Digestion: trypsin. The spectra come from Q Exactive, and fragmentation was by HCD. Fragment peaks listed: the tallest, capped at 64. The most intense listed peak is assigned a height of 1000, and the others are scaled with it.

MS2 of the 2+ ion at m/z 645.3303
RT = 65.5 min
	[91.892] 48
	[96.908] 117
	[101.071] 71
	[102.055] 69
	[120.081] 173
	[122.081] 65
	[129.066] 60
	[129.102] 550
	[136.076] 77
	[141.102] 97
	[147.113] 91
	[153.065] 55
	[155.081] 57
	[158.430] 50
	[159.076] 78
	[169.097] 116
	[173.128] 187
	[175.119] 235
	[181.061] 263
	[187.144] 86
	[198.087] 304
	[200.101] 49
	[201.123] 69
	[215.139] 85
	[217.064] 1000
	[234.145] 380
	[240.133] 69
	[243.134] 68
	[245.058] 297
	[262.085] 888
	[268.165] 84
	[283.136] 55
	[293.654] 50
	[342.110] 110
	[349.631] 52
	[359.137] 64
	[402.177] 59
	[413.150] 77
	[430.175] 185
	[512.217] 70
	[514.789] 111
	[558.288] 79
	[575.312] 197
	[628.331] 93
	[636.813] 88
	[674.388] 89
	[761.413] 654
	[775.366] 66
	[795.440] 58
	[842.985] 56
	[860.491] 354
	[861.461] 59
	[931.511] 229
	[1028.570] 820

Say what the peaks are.
- y1 +K, 147.113
- y2 +S, 234.145
- y5 +QNV, 575.312
- y6 +V, 674.388
- y7 +S, 761.413
- y8 +V, 860.491
- y9 +A, 931.511
- y10 +P, 1028.570
- y10++, 514.789
- b2 +M(ox)N, 262.085
- b3 +P, 359.137
- b4 +A, 430.175
- y1-H2O, 129.102
- y5-NH3, 558.288
- b2-CH4SO, 198.087
- b2-NH3, 245.058
- b3-NH3, 342.110
- b4-NH3, 413.150
- b5-NH3, 512.217
- a4, 402.177
- prec-NH3++, 636.813
- int(PA-CO), 141.102
- int(PA), 169.097
- int(PAV), 268.165
- Imm-Q, 101.071

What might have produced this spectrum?
M(ox)NPAVSVQNVSK (confidence 0.99)

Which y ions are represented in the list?
y1, y2, y5, y6, y7, y8, y9 and y10.

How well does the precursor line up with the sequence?
The deviation from the calculated m/z of 645.3295 is +1.2 ppm.

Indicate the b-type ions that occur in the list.
b2, b3 and b4.